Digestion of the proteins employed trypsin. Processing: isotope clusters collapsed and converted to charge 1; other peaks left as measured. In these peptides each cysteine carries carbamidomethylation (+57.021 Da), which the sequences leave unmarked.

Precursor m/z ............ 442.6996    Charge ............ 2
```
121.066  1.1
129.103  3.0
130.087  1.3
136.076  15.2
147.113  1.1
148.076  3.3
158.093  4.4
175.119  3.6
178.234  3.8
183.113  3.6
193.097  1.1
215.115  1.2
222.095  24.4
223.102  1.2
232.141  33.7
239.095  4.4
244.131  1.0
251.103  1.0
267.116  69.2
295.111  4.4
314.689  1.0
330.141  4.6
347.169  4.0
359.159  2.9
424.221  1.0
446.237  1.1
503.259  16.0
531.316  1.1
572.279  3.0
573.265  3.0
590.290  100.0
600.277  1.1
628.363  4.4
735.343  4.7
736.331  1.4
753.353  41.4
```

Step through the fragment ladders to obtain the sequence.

The 2+ precursor ion, m/z 442.6996, has neutral mass 883.385 Da.

y series, reading in from the C-terminus, initial value water plus a proton (19.018):
y1 175.119: +156.101 = R
y2 232.141: +57.022 = G
y3 347.169: +115.028 = D
y4 446.237: +99.068 = V
y5 503.259: +57.022 = G
y6 590.290: +87.031 = S
y7 753.353: +163.063 = Y
What remains between the final y ion and the whole peptide (MH+)? 131.04 = M

The assignment is MYSGVDGR, and calculation gives its mass as 883.386 Da.

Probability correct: 99%
Peak labels: Imm-Y at 136.076, y1-NH3 at 158.093, y1 at 175.119, y2-NH3 at 215.115, y2 at 232.141, internal SGV at 244.131, internal YS at 251.103, a2 at 267.116, b2 at 295.111, y3-NH3 at 330.141, y3 at 347.169, internal SGVD at 359.159, y4 at 446.237, y5 at 503.259, y6-H2O at 572.279, y6-NH3 at 573.265, y6 at 590.290, y7-H2O at 735.343, y7-NH3 at 736.331, y7 at 753.353